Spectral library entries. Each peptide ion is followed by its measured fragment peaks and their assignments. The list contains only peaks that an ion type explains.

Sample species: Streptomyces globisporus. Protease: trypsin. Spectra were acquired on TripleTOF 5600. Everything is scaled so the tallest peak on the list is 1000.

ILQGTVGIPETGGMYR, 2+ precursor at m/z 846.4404
101.071 | 231 <Imm-Q>
175.118 | 94 <y1>
199.183 | 164 <a2>
227.179 | 81 <b2>
651.382 | 66 <b7-H2O>
684.310 | 122 <y6>
764.463 | 74 <b8-H2O>
910.420 | 1000 <y8>
1023.490 | 74 <y9>
1080.509 | 596 <y10>
1179.596 | 198 <y11>
1337.648 | 220 <y13>
1337.684 | 111 <b14-NH3>
Estimated probability: 99%

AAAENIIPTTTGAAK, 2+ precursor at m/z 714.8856
143.084 | 110 <b2>
201.086 | 52 <int AE>
214.119 | 76 <b3>
228.136 | 40 <int NI>
244.095 | 46 <int EN>
315.128 | 65 <int AEN>
343.161 | 56 <b4>
346.215 | 45 <y4>
357.177 | 43 <int ENI>
440.176 | 93 <b5-NH3>
447.256 | 41 <y5>
457.210 | 63 <b5>
542.296 | 52 <a6>
548.309 | 47 <y6>
553.263 | 109 <b6-NH3>
570.293 | 157 <b6>
649.356 | 45 <y7>
666.343 | 45 <b7-NH3>
683.369 | 61 <b7>
728.398 | 34 <y8-H2O>
746.402 | 1000 <y8>
859.484 | 585 <y9>
965.504 | 31 <b10-NH3>
972.563 | 138 <y10>
1086.622 | 143 <y11>
1215.656 | 41 <y12>
Estimated probability: 99%